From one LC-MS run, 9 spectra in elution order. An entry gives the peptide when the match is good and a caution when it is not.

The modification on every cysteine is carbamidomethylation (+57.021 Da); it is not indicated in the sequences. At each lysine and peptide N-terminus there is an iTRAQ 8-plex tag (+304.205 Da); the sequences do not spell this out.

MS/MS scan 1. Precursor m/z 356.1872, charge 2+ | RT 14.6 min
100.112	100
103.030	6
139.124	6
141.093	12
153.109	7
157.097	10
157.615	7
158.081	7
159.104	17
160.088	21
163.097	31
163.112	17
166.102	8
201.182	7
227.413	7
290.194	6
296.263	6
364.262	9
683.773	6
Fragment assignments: nothing assigned
Ranked matches: unknown
Measured neutral mass: 710.360 Da

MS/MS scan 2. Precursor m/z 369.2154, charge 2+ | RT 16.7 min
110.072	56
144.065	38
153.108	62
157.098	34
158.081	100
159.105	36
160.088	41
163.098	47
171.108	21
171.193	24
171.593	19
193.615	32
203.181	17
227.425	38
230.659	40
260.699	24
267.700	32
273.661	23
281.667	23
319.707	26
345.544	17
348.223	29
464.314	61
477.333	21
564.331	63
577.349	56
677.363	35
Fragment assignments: nothing assigned
Ranked matches: unassigned
Measured neutral mass: 736.416 Da

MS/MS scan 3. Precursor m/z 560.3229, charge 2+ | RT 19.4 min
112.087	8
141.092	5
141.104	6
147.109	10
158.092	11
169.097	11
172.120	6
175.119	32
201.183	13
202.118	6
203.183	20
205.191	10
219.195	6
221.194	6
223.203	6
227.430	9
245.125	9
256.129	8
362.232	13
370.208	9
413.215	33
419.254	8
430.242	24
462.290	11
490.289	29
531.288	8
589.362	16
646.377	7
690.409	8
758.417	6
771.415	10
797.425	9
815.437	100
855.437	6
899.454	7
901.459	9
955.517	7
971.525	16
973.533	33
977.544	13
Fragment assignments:
* 175.119 = y1 +R
* 430.242 = y4 +PAS
* 531.288 = y5 +T
* 758.417 = y8 +GAV
* 362.232 = b1 +G
* 419.254 = b2 +G
* 490.289 = b3 +A
* 589.362 = b4 +V
* 690.409 = b5 +T
* 158.092 = y1-NH3
* 245.125 = y2-NH3
* 413.215 = y4-NH3
* 462.290 = a3
* 256.129 = int. PAS
* 112.087 = immonium R-NH3
Ranked matches:
1. GGAVTPASR, good, 90%
Error: -3.4 ppm; Share of listed intensity explained: 40%; Measured neutral mass: 1118.631 Da; Order taken from the database: P6-S8

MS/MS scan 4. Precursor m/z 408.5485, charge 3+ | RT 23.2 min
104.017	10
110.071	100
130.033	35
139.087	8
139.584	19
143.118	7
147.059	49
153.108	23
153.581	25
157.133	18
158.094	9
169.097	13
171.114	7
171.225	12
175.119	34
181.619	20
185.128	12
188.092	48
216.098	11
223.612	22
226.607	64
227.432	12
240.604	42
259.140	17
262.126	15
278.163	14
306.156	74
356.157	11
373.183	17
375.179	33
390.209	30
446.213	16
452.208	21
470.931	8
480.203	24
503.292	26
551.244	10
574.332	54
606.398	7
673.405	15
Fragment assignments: nothing assigned
Ranked matches: no reliable match
Measured neutral mass: 1222.624 Da

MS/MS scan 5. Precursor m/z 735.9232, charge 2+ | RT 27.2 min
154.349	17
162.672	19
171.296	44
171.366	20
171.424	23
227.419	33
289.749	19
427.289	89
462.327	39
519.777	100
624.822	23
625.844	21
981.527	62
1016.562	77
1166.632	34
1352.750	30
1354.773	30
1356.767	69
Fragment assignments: nothing assigned
Ranked matches: none found
Measured neutral mass: 1469.832 Da

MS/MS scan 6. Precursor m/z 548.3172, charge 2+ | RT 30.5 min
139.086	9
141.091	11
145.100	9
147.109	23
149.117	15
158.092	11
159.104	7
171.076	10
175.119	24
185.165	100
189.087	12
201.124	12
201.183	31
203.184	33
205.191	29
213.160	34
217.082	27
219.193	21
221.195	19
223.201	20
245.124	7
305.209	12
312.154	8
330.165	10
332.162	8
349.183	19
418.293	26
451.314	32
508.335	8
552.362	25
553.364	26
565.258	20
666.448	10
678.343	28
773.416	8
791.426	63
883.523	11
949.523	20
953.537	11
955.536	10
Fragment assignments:
* 175.119 = y1 +R
* 349.183 = y3 +SS
* 565.258 = y5 +SE
* 678.343 = y6 +L
* 418.293 = b1 +L
* 158.092 = y1-NH3
* 245.124 = y2-NH3
Ranked matches:
1. LLSESSR, tentative, 55%
Measured neutral mass: 1094.620 Da

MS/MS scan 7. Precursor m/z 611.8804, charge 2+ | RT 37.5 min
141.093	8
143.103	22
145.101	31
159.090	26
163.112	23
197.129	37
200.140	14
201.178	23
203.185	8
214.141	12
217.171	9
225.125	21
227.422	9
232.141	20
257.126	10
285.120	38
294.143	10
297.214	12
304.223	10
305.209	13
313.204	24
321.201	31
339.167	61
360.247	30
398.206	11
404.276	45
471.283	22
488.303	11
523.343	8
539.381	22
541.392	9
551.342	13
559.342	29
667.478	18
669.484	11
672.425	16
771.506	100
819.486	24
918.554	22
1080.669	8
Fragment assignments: nothing assigned
Ranked matches: unassigned
Measured neutral mass: 1221.746 Da

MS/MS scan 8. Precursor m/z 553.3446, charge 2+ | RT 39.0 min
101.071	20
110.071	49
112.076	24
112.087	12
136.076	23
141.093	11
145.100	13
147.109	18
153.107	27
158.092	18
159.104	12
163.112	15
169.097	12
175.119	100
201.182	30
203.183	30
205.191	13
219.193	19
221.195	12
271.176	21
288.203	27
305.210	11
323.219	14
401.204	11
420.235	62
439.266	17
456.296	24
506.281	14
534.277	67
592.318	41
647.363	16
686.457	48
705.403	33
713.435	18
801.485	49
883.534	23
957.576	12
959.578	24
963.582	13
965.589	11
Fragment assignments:
* 175.119 = y1 +R
* 288.203 = y2 +L
* 686.457 = y6
* 420.235 = b1 +D
* 592.318 = b3 +TA
* 705.403 = b4 +L
* 158.092 = y1-NH3
* 271.176 = y2-NH3
* 112.087 = immonium R-NH3
* 305.210 = intact tag
Ranked matches:
1. DTALLLR, fair, 80%
Measured neutral mass: 1104.675 Da

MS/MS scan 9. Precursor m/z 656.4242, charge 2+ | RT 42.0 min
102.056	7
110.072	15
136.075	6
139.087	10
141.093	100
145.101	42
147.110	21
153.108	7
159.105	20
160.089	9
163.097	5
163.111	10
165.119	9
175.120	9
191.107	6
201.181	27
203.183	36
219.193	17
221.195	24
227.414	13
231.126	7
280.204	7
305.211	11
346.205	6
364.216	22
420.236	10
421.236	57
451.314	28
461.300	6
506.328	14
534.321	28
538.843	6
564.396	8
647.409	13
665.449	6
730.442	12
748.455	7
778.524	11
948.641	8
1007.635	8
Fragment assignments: nothing assigned
Ranked matches: no confident match
Measured neutral mass: 1310.834 Da

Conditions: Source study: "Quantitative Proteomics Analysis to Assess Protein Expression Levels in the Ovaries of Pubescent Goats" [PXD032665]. The sample comes from Capra hircus. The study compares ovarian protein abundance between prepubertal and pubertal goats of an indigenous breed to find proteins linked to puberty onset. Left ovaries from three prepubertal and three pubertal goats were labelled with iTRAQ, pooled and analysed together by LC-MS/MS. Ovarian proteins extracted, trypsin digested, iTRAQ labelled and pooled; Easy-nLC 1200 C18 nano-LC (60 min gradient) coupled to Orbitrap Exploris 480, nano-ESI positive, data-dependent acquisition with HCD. Conditions of this sample: strain: Anhui white goat; material: ovary; itraq mix: prepubertal and pubertal ovaries. Protein digestion was performed with trypsin.